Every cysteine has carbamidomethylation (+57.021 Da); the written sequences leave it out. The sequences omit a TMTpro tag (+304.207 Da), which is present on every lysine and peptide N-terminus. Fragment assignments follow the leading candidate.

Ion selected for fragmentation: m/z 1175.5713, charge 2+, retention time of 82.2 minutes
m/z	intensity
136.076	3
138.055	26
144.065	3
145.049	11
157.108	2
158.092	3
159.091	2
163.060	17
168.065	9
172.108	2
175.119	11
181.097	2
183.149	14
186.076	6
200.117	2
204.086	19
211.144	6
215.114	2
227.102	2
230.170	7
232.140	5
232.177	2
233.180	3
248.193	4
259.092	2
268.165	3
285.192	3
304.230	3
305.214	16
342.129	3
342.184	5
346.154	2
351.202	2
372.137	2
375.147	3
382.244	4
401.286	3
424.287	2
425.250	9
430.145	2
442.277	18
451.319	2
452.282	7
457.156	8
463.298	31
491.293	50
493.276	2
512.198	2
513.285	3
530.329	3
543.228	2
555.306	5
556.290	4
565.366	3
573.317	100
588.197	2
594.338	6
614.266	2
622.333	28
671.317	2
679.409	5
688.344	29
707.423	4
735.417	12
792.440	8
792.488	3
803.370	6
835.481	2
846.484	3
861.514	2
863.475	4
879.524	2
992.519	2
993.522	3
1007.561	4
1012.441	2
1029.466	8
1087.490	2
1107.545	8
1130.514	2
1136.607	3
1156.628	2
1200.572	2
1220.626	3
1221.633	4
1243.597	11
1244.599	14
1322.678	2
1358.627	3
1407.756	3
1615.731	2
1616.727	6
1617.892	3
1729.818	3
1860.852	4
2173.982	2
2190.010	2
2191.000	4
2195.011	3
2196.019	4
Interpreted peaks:
175.119,y1
232.140,y2
442.277,y4
573.317,y5
688.344,y6
803.370,y7
1029.466,y9
1130.514,y10
1243.597,y11
1358.627,y12
1615.731,y15
491.293,b1
622.333,b2
735.417,b3
792.440,b4
863.475,b5
992.519,b6
1107.545,b7
1220.626,b8
157.108,y1-H2O
158.092,y1-NH3
215.114,y2-NH3
425.250,y4-NH3
556.290,y5-NH3
671.317,y6-NH3
1012.441,y9-NH3
463.298,a1
594.338,a2
707.423,a3
835.481,a5
183.149,int(PI-CO)
211.144,int(PI)
227.102,int(PE)
268.165,int(PIG)
342.129,int(PED)
342.184,int(MPI)
457.156,int(PEDD)
588.197,int(PEDDM)
159.091,immonium W
305.214,intact tag
1221.633,b8 isotope
1244.599,y11 isotope
Shortlist:
#1 WMLGAEDLTPEDDMPIGR [0.99]
Theoretical neutral mass: 2349.1306 Da | Precursor error: -1.1 ppm | Cleavages seen: 15 of 17 | Species: Rattus norvegicus | Precursor neutral mass: 2349.128 Da | Residues whose order the peaks leave open: P10-E11, P15-I16

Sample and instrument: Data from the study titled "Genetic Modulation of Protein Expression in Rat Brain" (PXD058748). Source organism: Rattus norvegicus. Brain proteomes of two parental rat strains and 29 HXB/BXH recombinant inbred strains were profiled by TMT-based proteomics to map genetic regulation of protein expression. Runs are fractions of pooled TMT-labelled samples, so individual strains are mixed within each run. Sample details: material: whole brain. Cleaved with trypsin. Peptides were fragmented with HCD and the spectra were recorded on Orbitrap Fusion.